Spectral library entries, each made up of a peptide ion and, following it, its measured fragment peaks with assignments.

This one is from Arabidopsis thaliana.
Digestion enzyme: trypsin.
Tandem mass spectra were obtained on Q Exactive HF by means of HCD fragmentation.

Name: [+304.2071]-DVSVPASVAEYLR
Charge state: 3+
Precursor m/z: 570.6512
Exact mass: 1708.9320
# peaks
102.055 <0.06> = immonium E
120.081 <0.14>
136.076 <0.12> = immonium Y
141.102 <0.44> = int. PA-CO
158.092 <0.05> = y1-NH3
159.091 <0.05>
159.113 <0.09> = int. VS-CO
169.097 <0.37> = int. PA
175.119 <0.29> = y1
187.108 <0.05> = int. VS
201.087 <0.07> = int. AE
230.170 <0.09>
238.118 <0.22> = int. PAS-H2O
256.129 <0.20> = int. PAS
271.176 <0.08> = y2-NH3
288.202 <0.05> = y2
305.213 <0.09> = tag ion
327.202 <0.05>
337.186 <0.05>
364.150 <0.07> = int. AEY
418.298 <0.05>
420.240 <0.47> = b1
434.236 <0.07> = y3-NH3
451.264 <0.19> = y3
451.318 <0.17>
491.314 <0.06> = a2
519.309 <0.32> = b2
578.346 <0.11> = a3
580.305 <0.13> = y4
588.330 <0.62> = b3-H2O
606.341 <1.00> = b3
651.344 <0.47> = y5
677.414 <0.20> = a4
687.398 <0.15> = b4-H2O
705.408 <0.39> = b4
750.412 <0.14> = y6
837.444 <0.55> = y7
890.472 <0.06> = y8-H2O
908.481 <0.40> = y8
1005.533 <0.41> = y9
Est. probability: 0.99

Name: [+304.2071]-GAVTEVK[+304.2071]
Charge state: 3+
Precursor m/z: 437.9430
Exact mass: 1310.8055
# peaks
101.072 <0.05>
102.056 <0.20> = immonium E
110.072 <0.08>
136.076 <0.08>
175.119 <0.07>
183.113 <0.08>
185.092 <0.04>
200.082 <0.04>
203.103 <0.06> = int. TE-CO
213.087 <0.08> = int. TE-H2O
230.171 <0.17>
231.098 <0.05> = int. TE
232.177 <0.06>
274.690 <0.05>
305.214 <0.31> = tag ion
350.164 <0.04>
362.236 <0.12> = b1
376.252 <0.04>
388.288 <0.12>
390.304 <0.06>
405.279 <0.10> = a2
418.298 <0.13>
419.258 <0.23>
420.241 <0.05>
433.273 <0.55> = b2
450.318 <0.06>
451.320 <1.00> = y1
461.305 <0.05>
504.348 <0.06> = a3
505.330 <0.05>
508.342 <0.04>
519.310 <0.06>
532.342 <0.22> = b3
533.323 <0.07>
548.375 <0.06>
550.389 <0.20> = y2
564.404 <0.05>
615.379 <0.15> = b4-H2O
633.388 <0.09> = b4
762.432 <0.08> = b5
Est. probability: 0.98